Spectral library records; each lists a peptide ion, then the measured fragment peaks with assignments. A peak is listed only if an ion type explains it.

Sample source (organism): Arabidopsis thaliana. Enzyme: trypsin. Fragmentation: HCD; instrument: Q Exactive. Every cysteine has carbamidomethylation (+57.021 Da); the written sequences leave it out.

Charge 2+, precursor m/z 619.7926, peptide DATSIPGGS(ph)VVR
159.077;5 a2
175.119;5 y1
187.071;14 b2
270.108;6 b3-H2O
288.119;10 b3
357.141;38 b4-H2O
373.256;2 y3
375.151;8 b4
376.179;13 y7 2+
460.241;5 a5
470.224;25 b5-H2O
488.234;4 b5
556.318;3 y6-H3PO4
653.373;80 y7-H3PO4
654.298;3 y6
751.349;100 y7
766.458;3 y8-H3PO4
853.488;6 y9-H3PO4
864.435;3 y8
951.465;7 y9
Confidence: very strong

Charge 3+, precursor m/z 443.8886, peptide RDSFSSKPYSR
175.119;5 y1
198.124;5 int SK-H2O
216.134;9 int SK
261.637;29 y4 2+
272.135;3 b2
425.214;9 y3
437.884;7 precursor-H2O 3+
478.240;3 a4
505.242;4 y4-NH3
506.236;9 b4
522.267;100 y4
575.258;3 b5-H2O
593.268;16 b5
652.303;14 a6
662.289;11 b6-H2O
680.299;28 b6
737.399;3 y6
808.396;11 b7
Confidence: very strong

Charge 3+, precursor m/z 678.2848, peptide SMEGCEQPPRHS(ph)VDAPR
191.085;100 a2
219.080;55 b2
343.209;42 y3
348.123;15 b3
557.299;59 y5
605.594;16 y15 3+
606.289;69 y10 2+
621.329;15 y11-H3PO4 2+
661.805;12 y11-NH3 2+
685.849;14 y12-H3PO4 2+
725.832;10 y12-H2O 2+
765.872;13 y13-H3PO4 2+
766.367;13 y13-H3PO4 2+ 13C
794.376;71 y14-H3PO4 2+
814.856;11 y13 2+
843.364;49 y14 2+
858.897;84 y15-H3PO4 2+
898.879;17 y15-H2O 2+
907.884;31 y15 2+
Confidence: very strong